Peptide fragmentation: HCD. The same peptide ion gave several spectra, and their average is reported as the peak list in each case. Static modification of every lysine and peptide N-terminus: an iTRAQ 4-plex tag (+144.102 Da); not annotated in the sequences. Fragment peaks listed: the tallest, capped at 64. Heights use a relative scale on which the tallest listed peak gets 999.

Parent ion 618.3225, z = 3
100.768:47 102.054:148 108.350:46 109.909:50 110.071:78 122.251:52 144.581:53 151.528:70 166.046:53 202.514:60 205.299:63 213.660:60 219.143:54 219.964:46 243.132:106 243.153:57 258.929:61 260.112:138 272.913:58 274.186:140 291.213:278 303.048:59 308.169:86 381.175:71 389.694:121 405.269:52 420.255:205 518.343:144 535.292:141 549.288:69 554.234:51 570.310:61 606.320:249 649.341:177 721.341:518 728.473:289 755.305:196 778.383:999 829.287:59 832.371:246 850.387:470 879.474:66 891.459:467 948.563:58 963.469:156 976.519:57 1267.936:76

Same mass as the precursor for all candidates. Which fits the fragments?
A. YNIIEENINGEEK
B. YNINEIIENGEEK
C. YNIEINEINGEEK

Which one? B, YNINEIIENGEEK. Ion matches (b and y): 6 for A, 9 for B and 7 for C.

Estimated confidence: 99%
Ions assigned: 102.05 is imm. E | 243.13 is int EI | 274.19 is y1-NH3 | 291.21 is y1 | 308.17 is b1 | 420.26 is y2 | 535.29 is b3 | 549.29 is y3 | 606.32 is y4 | 649.34 is b4 | 778.38 is b5 | 832.37 is y6-NH3 | 891.46 is b6